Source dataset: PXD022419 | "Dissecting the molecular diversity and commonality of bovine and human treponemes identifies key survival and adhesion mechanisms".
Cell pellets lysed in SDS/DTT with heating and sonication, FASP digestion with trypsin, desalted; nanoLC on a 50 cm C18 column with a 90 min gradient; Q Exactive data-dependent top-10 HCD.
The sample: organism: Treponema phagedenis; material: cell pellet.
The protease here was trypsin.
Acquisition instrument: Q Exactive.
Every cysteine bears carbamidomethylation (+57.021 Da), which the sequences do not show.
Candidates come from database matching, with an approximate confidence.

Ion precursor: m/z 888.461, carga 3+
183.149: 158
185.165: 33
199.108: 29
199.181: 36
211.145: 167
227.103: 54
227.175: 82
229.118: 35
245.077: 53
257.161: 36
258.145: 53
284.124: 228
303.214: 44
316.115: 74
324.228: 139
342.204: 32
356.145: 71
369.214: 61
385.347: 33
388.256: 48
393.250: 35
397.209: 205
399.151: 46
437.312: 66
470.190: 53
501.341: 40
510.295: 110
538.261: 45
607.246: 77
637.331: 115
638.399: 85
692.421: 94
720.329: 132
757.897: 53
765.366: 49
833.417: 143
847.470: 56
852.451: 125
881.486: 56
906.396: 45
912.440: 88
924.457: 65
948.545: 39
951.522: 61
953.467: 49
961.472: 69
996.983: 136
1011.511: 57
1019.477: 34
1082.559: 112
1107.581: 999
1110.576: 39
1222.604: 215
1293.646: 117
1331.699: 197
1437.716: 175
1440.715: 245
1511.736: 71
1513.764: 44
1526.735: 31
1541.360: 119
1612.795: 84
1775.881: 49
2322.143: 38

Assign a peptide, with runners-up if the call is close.
1) DAPLILLDEATAFADPENEHIIQK [99%]

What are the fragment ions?
m/z 388.256: y3
m/z 501.341: y4
m/z 638.399: y5
m/z 881.486: y7
m/z 1107.581: y9
m/z 1222.604: y10
m/z 1293.646: y11
m/z 1440.715: y12
m/z 1612.795: y14
m/z 284.124: b3
m/z 397.209: b4
m/z 510.295: b5
m/z 257.161: y2-H2O
m/z 258.145: y2-NH3
m/z 833.417: y15-H2O^2
m/z 369.214: a4
m/z 183.149: internal PL-CO
m/z 199.108: internal PE-CO
m/z 199.181: internal LI-CO
m/z 211.145: internal PL
m/z 227.103: internal PE
m/z 227.175: internal LI
m/z 229.118: internal LD
m/z 245.077: internal DE
m/z 316.115: internal DEA
m/z 324.228: internal PLI
m/z 342.204: internal LLD
m/z 437.312: internal PLIL
m/z 470.190: internal PENE
m/z 607.246: internal PENEH
m/z 720.329: internal PENEHI